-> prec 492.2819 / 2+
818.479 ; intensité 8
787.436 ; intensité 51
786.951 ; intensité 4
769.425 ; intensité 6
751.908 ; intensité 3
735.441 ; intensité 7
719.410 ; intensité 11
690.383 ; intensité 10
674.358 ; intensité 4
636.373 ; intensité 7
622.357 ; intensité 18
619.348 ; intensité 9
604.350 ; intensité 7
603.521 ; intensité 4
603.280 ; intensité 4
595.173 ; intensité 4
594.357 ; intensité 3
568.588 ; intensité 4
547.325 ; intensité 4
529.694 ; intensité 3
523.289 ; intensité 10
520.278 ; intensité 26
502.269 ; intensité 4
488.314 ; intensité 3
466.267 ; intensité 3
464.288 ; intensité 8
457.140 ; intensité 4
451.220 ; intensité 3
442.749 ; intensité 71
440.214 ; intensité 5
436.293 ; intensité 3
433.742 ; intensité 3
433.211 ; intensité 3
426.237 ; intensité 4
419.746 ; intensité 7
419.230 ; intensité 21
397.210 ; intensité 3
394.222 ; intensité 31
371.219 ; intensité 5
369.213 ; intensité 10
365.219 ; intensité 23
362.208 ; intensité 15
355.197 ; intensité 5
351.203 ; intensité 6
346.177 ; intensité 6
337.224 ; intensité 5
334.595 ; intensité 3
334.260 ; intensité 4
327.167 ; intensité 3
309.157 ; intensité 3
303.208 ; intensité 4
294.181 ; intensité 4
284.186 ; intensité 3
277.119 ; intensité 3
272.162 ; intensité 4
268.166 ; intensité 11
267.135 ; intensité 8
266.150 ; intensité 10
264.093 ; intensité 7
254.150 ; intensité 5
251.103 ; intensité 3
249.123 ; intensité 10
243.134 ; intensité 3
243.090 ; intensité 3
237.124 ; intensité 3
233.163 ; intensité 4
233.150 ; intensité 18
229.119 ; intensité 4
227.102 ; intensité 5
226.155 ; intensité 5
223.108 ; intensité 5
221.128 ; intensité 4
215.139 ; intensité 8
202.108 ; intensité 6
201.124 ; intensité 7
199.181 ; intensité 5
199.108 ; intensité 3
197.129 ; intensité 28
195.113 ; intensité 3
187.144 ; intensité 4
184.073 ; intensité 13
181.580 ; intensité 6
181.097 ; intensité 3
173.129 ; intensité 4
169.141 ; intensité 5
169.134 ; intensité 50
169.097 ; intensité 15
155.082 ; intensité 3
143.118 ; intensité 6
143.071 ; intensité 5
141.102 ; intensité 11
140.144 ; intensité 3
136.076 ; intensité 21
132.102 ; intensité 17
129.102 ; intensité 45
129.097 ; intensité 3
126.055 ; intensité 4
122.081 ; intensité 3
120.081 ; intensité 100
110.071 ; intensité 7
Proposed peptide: VPPAVPGVTF
Est. probability: 99%
Alternatives: -
Mods: none; Elemental formula: C48H74N10O12; Mass error: +0.5 ppm; Share of listed intensity explained: 39%; Source protein: Fructose-bisphosphate aldolase C (ALDOC, P09972); Residues: 261-270; Observed mass: 982.549 Da; Order not shown by the fragments: V1-P2, P6-V8
Fragment annotation:
- 120.081: immonium F
- 787.436: y8
- 169.134: a2
- 197.129: b2
- 520.278: y5
- 365.219: b4
- 268.166: PAV internal
- 266.150: PPA internal
- 690.383: y7
- 249.123: y2-18
- 619.348: y6
- 464.288: b5
- 267.135: y2
- 818.479: b9
- 769.425: y8-18
- 337.224: a4
- 254.150: VPG internal
- 355.197: PGVT internal
- 294.181: b3
- 502.269: y5-18
- 436.293: a5

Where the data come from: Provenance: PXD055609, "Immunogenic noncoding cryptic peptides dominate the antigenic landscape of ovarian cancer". Species: Homo sapiens. Tumor tissue or ascites cells lysed in detergent buffer, precleared on Protein A-Sepharose, HLA class I-peptide complexes immunoaffinity-enriched, peptides eluted with 1% TFA and C18 stage-tip purified; LC-MS/MS on Orbitrap Eclipse, searched against RNA-seq-derived noncoding database. Recorded for this sample: clinical group: metastatic ovarian cancer; extract: HLA class I immunopeptidome. Keep in mind that nobody digested this sample with a protease before measuring it. Instrument used: Orbitrap Eclipse. Fragmentation used: HCD.